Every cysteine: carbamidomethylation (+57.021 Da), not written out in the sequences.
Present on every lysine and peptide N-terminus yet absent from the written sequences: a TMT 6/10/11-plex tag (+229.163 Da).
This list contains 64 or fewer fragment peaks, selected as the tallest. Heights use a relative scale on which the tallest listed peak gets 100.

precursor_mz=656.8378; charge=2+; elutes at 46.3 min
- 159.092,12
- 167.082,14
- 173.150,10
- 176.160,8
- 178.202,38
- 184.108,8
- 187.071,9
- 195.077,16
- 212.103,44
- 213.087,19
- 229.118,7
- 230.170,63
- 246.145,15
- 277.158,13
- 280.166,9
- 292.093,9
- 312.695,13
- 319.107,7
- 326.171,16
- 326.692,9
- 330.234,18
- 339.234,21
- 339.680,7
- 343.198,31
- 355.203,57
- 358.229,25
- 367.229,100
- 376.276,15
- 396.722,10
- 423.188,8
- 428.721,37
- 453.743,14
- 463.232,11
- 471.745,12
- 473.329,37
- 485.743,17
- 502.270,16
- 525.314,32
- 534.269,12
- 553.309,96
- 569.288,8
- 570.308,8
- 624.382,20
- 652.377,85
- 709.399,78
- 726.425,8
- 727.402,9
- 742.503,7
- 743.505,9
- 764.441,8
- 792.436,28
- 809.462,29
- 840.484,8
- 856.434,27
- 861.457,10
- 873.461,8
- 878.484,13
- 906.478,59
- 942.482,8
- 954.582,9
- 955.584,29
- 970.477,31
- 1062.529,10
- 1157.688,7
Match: HWVGM[Oxidation]NPNL
Est. probability: 99%
Mods: oxidation on M5
Chemical formula: C56[13C]4H90N15[15N]O15S
Theoretical neutral mass: 1311.6597 Da
Error: +1.0 ppm
Matched intensity: 64%
Cleavages seen: 7 of 8
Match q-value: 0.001
Source protein: NAD-capped RNA hydrolase NUDT12 (Nudt12, Q9DCN1)
Measured neutral mass: 1311.661 Da
What each peak is: 159.09: Imm-W, 184.11: internal NP-CO, 212.10: internal NP, 229.12: y2-NH3, 230.17: cleaved tag, 246.15: y2, 319.11: internal GM[Oxidation]N, 326.17: y3-NH3, 339.23: a1, 343.20: y3, 355.20: b4++, 367.23: b1, 428.72: b5++, 485.74: b6++, 525.31: a2, 534.27: b7++, 553.31: b2, 624.38: a3, 652.38: b3, 709.40: b4, 792.44: b5-CH4SO, 856.43: b5, 906.48: b6-CH4SO, 942.48: a6, 970.48: b6

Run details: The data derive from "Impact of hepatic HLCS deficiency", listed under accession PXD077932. Sampled organism(s): Mus musculus. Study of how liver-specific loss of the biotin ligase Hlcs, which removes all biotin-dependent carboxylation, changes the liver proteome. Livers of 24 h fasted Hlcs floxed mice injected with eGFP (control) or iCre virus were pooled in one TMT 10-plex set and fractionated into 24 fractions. Conditions of this sample: run type: fraction series; material: liver; genotype: Hlcs floxed; time: 24 h fasted; tmt mix: eGFP-injected control and iCre-injected Hlcs liver knockout; fraction: 3. Cleavage enzyme: trypsin. Instrument: Orbitrap Fusion Lumos; fragmentation: HCD.